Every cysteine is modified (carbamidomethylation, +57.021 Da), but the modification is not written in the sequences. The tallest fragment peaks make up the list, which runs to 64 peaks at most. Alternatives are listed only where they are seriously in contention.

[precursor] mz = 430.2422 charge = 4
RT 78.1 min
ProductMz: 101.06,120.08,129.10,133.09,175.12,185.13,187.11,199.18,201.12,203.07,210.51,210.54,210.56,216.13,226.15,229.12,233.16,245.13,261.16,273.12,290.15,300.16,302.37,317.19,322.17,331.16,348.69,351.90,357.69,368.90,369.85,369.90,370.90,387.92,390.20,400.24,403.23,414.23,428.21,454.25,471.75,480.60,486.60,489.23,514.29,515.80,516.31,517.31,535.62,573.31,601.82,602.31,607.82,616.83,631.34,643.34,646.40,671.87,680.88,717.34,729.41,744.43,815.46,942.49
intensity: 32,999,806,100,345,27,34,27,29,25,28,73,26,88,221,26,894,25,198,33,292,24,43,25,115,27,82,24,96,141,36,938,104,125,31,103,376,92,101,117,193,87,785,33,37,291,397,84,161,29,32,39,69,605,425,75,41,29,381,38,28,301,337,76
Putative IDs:
1. LFPKSDSKALDLLDR, probability 0.99
Modifications: none
Precursor mass error: -0.8 ppm
Cleavages seen: 12 of 14
Neutral mass: 1716.940 Da
Order not shown by the fragments: S5-D6, S7-K8
Ion assignments:
F immonium: 120.08
y_1+: 175.12
AL internal: 185.13
LD-CO internal: 201.12
SD internal: 203.07
KS internal: 216.13
PK internal: 226.15
LD internal: 229.12
a_2+: 233.16
FP internal: 245.13
b_2+: 261.16
y_2-NH3+: 273.12
y_2+: 290.15
ALD internal: 300.16
KSD internal: 331.16
y_3+: 403.23
PKSD internal: 428.21
y_12+++: 454.25
y_13+++: 486.60
y_9++: 515.80
y_4+: 516.31
y_14+++: 535.62
b_11++: 601.82
y_11-H2O++: 607.82
y_11++: 616.83
y_5+: 631.34
PKSDSK internal: 643.34
y_12-H2O++: 671.87
y_12++: 680.88
y_13++: 729.41
y_6+: 744.43
y_7+: 815.46

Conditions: Sample source (organism): Homo sapiens. Sample conditions: material: cultured breast cancer cells. Digestion of the proteins employed trypsin. Fragmentation by HCD.